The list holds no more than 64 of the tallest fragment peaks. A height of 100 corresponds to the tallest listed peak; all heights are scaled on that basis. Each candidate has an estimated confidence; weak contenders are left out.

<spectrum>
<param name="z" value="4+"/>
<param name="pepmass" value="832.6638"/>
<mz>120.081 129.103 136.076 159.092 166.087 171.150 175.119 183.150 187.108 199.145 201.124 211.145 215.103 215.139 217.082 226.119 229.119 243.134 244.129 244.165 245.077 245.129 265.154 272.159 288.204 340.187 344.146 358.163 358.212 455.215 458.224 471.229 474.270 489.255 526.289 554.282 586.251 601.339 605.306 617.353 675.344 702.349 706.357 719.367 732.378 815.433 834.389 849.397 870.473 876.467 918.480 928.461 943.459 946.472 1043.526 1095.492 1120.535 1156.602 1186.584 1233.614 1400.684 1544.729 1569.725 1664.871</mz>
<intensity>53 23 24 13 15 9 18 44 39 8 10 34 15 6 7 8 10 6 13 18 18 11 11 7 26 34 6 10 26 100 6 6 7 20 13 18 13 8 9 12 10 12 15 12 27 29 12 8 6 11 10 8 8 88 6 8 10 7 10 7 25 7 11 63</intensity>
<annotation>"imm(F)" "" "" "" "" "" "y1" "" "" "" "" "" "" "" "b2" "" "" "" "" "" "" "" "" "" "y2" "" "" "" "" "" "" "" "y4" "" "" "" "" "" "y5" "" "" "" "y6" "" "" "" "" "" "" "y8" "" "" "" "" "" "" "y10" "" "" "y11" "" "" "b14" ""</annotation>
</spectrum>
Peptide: TDELDATHTPVFNQVELLAIDEGLTMADLR - probable, 90%
Modifications: none | Chemical formula: C144H231N37O51S | Theoretical neutral mass: 3326.6340 Da | Precursor error: -2.4 ppm | Explained intensity: 15% | Bonds covered: 10 of 29 | Source protein: Phenylalanine--tRNA ligase alpha subunit (pheS, A0ABY3ZAG5) | Precursor neutral mass: 3326.626 Da

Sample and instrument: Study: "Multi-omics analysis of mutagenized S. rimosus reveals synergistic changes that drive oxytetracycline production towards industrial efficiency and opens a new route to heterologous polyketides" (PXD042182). The sample originates from Streptomyces rimosus subsp. rimosus. Conditions of this sample: material: cells. Cleaved with trypsin. The experiment used Q Exactive HF as its mass spectrometer. Note that fragments of known charge are reported as if singly charged.